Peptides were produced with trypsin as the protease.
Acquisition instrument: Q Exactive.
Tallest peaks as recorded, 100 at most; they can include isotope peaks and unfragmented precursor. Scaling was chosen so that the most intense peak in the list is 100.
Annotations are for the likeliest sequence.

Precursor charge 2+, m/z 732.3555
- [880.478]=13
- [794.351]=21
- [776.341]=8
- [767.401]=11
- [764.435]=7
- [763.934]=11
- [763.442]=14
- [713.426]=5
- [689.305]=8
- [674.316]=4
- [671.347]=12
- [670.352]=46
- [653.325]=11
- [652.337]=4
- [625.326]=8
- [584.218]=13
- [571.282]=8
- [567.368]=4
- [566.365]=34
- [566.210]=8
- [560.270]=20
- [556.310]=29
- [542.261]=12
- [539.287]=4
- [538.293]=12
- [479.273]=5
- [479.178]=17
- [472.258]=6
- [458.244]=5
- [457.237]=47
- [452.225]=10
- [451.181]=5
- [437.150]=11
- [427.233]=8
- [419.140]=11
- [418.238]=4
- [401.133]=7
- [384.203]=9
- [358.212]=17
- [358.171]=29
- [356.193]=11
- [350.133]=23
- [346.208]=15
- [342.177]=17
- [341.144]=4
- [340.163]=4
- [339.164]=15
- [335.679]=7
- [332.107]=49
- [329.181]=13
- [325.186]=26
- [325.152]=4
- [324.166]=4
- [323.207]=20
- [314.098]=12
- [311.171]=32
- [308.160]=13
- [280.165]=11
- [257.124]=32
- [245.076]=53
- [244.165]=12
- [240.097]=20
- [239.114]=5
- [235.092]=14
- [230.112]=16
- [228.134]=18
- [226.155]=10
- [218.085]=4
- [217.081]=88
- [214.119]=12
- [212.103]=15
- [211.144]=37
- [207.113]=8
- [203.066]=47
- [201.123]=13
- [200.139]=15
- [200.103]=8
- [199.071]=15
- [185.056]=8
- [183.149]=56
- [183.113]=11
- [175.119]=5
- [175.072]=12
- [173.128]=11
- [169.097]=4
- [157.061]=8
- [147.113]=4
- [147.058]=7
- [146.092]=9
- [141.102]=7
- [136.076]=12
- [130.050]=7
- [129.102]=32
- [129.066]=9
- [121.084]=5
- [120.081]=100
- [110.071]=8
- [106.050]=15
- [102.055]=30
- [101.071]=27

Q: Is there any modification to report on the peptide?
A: Nope.

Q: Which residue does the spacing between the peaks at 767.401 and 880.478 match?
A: The match is leucine or isoleucine (L/I): gap 113.077, residue mass 113.084.

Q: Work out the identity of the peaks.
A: imm. F 120.081; y2-H2O 217.081; y3-H2O 332.107; b4 457.237; b6 670.352; b3-H2O 311.171; imm. E 102.055; TQQ internal 358.171; b5 556.310; imm. Q 101.071; NPI internal 325.186; FSD internal 350.133; y7 794.351; PIFSD internal 560.270; QVN internal 342.177; PIF internal 358.212; FSDE internal 479.178; y1 106.050; y2 235.092; b2 201.123; b3 329.181; y5 584.218; b8 880.478; b5-H2O 538.293; b7 767.401; QQV internal 356.193; b2-H2O 183.113; a2 173.128; b6-NH3 653.325; y4 437.150; y4-H2O 419.140; y7-H2O 776.341; y5-H2O 566.210; imm. F M+1 121.084; b4 M+1 458.244; b6-H2O 652.337; y2-H2O M+1 218.085; TQQ-H2O internal 340.163; b5-NH3 539.287

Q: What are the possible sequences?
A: VTQQVNPIFSDES
Est. probability: 0.99

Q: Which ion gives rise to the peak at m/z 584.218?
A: Assignment for m/z 584.218: y5, i.e. the last 5 residues (FSDES), charge 1+.

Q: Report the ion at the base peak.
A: m/z 120.081 is identified as imm. F, representing the immonium ion of phenylalanine.

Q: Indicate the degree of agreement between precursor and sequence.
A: The m/z should be 732.3543 in theory, so the error is +1.7 ppm.

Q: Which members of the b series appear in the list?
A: b2, b3, b4, b5, b6, b7 and b8.